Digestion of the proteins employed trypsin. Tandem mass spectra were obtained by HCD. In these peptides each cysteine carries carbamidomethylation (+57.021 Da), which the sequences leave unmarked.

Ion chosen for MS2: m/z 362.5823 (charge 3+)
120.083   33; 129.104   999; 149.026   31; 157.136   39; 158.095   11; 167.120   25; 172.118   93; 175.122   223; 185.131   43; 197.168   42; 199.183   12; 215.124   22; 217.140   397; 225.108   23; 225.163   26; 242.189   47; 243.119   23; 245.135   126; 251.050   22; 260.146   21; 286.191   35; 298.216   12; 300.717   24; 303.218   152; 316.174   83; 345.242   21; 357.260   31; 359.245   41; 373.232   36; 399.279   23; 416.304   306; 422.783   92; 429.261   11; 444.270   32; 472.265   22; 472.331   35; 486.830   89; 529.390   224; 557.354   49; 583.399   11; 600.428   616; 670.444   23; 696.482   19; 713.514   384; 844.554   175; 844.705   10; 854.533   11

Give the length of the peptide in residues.
Its length is 9 residues.

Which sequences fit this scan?
LKMLALLKR
Match probability: 0.99

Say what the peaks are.
y1 +R 175.122
y2 +K 303.218
y3 +L 416.304
y4 +L 529.390
y5 +A 600.428
y5²⁺ 300.717
y6 +L 713.514
y6²⁺ 357.260
y7 +M 844.554
y7²⁺ 422.783
y8²⁺ +K 486.830
b2 +LK 242.189
b3 +M 373.232
b5 +LA 557.354
b6 +L 670.444
y1-NH3 158.095
y2-NH3 286.191
y3-NH3 399.279
y5-NH3 583.399
y6-NH3 696.482
b2-NH3 225.163
internal-LA-CO 157.136
internal-LA 185.131
internal-ML-CO 217.140
internal-ML 245.135
internal-KM 260.146
internal-LAL 298.216
internal-MLA 316.174
internal-MLAL 429.261
internal-KMLA 444.270

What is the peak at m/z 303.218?
m/z 303.218 is assigned as y2, that is, the last 2 residues (KR), charge 1+.

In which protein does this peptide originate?
Transcriptional repressor p66-beta (GATAD2B, Q8WXI9), residues 43 to 51.

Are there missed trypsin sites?
Yes; the enzyme missed 2, after K2 and K8.

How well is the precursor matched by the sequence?
The calculated value is m/z 362.5791, and the resulting error is +8.8 ppm.